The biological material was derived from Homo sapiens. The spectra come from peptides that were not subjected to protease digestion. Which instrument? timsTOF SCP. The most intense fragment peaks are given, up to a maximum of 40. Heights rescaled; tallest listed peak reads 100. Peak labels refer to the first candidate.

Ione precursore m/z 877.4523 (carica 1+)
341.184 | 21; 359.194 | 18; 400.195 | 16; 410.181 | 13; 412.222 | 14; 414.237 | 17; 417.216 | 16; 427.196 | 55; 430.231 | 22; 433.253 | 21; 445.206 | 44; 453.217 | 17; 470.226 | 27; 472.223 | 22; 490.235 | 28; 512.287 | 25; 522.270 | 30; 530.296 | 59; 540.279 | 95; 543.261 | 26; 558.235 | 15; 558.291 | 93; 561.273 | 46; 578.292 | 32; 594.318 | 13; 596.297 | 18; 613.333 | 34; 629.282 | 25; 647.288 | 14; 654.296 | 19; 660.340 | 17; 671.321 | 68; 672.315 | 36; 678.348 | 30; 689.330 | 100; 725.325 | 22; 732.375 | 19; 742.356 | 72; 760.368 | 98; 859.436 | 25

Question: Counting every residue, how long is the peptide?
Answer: 9 residues in total.

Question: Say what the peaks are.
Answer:
689.33,b7
760.37,b8
540.28,b6-18
558.29,b6
742.36,b8-18
671.32,b7-18
530.30,a6
427.20,b5-18
445.21,b5
672.32,b7-18 M+1
678.35,y7
859.44,precursor-18
433.25,y4
732.38,a8
359.19,internal SGTI
660.34,y7-18
417.22,a5

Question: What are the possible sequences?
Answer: AQSGTIMAV
Estimated probability: 0.99

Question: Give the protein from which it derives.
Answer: Dual specificity mitogen-activated protein kinase kinase 3 (MAP2K3, P46734), residues 84 to 92.

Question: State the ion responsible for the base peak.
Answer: m/z 689.330 = b7; the first 7 residues (AQSGTIM), charge 1+.

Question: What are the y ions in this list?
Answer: y4 and y7.

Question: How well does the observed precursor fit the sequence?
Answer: The calculated value is m/z 877.4448, and the resulting error is +8.6 ppm.